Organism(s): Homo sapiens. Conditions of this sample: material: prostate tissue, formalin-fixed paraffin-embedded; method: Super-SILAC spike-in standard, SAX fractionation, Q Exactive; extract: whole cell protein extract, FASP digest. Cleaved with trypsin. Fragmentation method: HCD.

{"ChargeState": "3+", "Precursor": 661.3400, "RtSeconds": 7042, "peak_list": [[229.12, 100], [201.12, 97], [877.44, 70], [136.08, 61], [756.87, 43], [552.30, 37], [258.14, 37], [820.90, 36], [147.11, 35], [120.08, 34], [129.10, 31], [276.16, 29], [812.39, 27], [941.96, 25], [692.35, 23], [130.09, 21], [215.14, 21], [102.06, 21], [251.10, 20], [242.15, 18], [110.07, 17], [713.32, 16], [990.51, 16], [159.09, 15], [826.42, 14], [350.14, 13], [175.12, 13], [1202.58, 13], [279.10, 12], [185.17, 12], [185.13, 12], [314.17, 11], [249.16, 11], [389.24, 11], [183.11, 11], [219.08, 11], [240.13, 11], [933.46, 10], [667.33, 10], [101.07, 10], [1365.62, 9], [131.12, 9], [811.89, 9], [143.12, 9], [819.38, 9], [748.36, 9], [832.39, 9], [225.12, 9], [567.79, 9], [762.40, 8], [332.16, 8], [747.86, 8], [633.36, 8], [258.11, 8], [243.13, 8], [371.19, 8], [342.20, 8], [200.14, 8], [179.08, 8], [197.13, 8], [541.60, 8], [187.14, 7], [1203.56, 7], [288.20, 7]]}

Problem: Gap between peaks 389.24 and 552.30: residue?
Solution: Gap: 163.06 | Match: tyrosine (Y) | Residue mass: 163.06

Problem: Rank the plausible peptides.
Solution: VELQELNDRFAN[Deamidated]YIEK [90%]

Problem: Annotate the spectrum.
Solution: 229.12 b(2) | 201.12 a(2) | 877.44 y(14)^2 | 136.08 imm. Y | 756.87 y(12)^2 | 552.30 y(4) | 258.14 y(2)-H2O | 820.90 y(13)^2 | 147.11 y(1) | 120.08 imm. F | 129.10 y(1)-H2O | 276.16 y(2) | 812.39 y(13)-NH3^2 | 941.96 y(15)^2 | 692.35 y(11)^2 | 130.09 y(1)-NH3 | 215.14 internal EL-CO | 102.06 imm. E | 251.10 internal N[Deamidated]Y-CO | 242.15 internal LQ | 350.14 internal AN[Deamidated]Y | 279.10 internal N[Deamidated]Y | 389.24 y(3) | 933.46 y(15)-NH3^2 | 667.33 y(5) | 101.07 imm. Q | 811.89 y(13)-H2O^2 | 748.36 y(12)-NH3^2 | 225.12 internal EL-H2O | 258.11 internal QE | 243.13 internal EL | 371.19 internal ELQ | 342.20 b(3)

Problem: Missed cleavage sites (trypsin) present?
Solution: 1 (after R9).

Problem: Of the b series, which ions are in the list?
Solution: b2 and b3.

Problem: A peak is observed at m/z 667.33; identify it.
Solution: What appears at m/z 667.33 is y(5), namely the last 5 residues (NYIEK), charge 1+.